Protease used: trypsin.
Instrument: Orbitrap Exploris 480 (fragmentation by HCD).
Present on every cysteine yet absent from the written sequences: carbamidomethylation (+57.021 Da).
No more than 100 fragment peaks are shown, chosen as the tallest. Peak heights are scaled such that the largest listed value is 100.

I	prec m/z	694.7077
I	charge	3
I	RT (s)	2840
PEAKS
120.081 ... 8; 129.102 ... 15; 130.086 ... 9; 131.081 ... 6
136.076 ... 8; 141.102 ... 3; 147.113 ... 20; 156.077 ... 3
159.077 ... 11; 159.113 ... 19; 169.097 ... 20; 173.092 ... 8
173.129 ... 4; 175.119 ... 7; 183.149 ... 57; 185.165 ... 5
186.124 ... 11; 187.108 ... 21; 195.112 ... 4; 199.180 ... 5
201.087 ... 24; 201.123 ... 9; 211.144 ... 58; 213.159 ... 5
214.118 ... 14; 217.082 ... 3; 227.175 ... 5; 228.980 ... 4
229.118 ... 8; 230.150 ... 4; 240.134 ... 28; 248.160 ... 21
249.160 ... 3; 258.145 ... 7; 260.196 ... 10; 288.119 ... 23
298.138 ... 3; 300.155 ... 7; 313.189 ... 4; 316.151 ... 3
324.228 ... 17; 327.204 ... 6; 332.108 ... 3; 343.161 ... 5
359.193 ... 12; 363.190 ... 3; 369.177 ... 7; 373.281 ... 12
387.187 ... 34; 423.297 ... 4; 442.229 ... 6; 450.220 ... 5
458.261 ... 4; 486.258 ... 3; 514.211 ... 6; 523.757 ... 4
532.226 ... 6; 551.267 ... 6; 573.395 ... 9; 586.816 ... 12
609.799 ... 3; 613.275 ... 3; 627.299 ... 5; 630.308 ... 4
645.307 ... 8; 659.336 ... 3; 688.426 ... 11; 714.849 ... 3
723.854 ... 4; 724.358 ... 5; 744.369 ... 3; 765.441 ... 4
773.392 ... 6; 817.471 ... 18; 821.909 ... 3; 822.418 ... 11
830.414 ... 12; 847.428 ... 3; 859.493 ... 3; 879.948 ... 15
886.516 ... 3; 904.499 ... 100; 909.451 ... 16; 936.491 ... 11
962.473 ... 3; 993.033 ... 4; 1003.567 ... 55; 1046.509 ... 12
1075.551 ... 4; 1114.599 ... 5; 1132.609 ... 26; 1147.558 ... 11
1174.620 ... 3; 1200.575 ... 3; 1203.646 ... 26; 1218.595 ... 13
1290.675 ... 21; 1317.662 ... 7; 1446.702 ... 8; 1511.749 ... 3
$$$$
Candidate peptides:
* PLIVNVEVATHSGTITSDTK, probability 0.99
Mods: none; Cleavages seen: 17 of 19; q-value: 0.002; Specificity: one end was not made by the enzyme; Residues whose order the peaks leave open: G13-I15
Annotated peaks: [(147.113, "y1 +K"), (248.160, "y2 +T"), (363.190, "y3 +D"), (450.220, "y4 +S"), (551.267, "y5 +T"), (822.418, "y8 +GTI"), (909.451, "y9 +S"), (1046.509, "y10 +H"), (523.757, "y10++"), (1147.558, "y11 +T"), (1218.595, "y12 +A"), (609.799, "y12++"), (1317.662, "y13 +V"), (659.336, "y13++"), (1446.702, "y14 +E"), (723.854, "y14++"), (773.392, "y15++ +V"), (830.414, "y16++ +N"), (879.948, "y17++ +V"), (936.491, "y18++ +I"), (993.033, "y19++ +L"), (211.144, "b2 +PL"), (324.228, "b3 +I"), (423.297, "b4 +V"), (129.102, "y1-H2O"), (130.086, "y1-NH3"), (230.150, "y2-H2O"), (173.092, "y3-H2O++"), (1200.575, "y12-H2O"), (714.849, "y14-H2O++"), (183.149, "a2"), (300.155, "internal EVA"), (313.189, "internal VNV"), (327.204, "internal IVN"), (343.161, "internal NVE"), (359.193, "internal SGTI"), (442.229, "internal VNVE"), (724.358, "y14++ M+1")]